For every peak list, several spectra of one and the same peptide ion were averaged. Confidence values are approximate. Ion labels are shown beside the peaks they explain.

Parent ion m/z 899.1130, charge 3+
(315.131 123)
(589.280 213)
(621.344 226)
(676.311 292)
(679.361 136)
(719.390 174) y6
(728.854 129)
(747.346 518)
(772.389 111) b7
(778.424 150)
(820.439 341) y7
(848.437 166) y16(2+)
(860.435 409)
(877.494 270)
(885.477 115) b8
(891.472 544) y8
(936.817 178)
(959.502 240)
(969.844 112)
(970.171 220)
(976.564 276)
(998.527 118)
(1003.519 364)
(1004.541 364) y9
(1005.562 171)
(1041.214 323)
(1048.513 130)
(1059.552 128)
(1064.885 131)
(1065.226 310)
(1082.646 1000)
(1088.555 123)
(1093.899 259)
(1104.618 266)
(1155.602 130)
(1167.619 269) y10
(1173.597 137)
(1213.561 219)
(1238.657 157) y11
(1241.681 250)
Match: KN(+0.98)ESQLALDGGDN(+0.98)LAYIATSMVNLR 90%
PTMs: deamidation on N2 and deamidation on N13
Calculated monoisotopic mass: 2694.3171 Da
Bonds covered: 9 of 24
From protein: Peptide chain release factor RF3 (prfC, P0A7I4)
Order not fixed by the main ion series: K1-A7, G10-L14, S20-R25

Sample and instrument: Organism(s): Escherichia coli. Peptide fragmentation: HCD.